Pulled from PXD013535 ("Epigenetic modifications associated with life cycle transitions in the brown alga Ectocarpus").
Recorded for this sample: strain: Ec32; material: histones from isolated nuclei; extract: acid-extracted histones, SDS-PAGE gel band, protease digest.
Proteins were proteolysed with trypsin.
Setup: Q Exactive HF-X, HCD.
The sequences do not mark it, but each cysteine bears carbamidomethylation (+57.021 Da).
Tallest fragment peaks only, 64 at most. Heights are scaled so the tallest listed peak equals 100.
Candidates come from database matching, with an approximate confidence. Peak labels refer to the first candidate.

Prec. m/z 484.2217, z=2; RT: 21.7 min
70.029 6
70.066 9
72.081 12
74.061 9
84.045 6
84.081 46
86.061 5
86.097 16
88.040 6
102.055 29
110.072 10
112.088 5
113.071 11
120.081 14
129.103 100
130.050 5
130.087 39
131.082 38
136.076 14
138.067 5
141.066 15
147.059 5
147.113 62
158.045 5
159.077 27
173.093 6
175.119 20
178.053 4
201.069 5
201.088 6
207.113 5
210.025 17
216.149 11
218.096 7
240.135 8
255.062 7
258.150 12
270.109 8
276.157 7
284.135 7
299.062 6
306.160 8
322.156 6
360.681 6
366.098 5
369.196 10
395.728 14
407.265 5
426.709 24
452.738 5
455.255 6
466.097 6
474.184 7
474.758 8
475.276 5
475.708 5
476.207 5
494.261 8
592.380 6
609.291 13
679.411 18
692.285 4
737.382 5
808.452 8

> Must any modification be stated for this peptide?
Yes. Present: deamidation on N1.

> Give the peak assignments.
[(84.045, "imm. E-18"), (84.081, "imm. K-17"), (88.040, "a1"), (102.055, "imm. E"), (120.081, "imm. F"), (129.103, "y1-18"), (130.087, "y1-17"), (147.113, "y1"), (276.157, "y2"), (360.681, "y6-17^2"), (369.196, "y6^2"), (426.709, "y7^2"), (474.184, "b4"), (475.708, "precursor-17^2"), (476.207, "precursor-17^2 M+1"), (494.261, "y4"), (609.291, "y5"), (692.285, "b6"), (737.382, "y6")]

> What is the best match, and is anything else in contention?
N(+0.98)DKDFAEK
Assignment confidence: 99%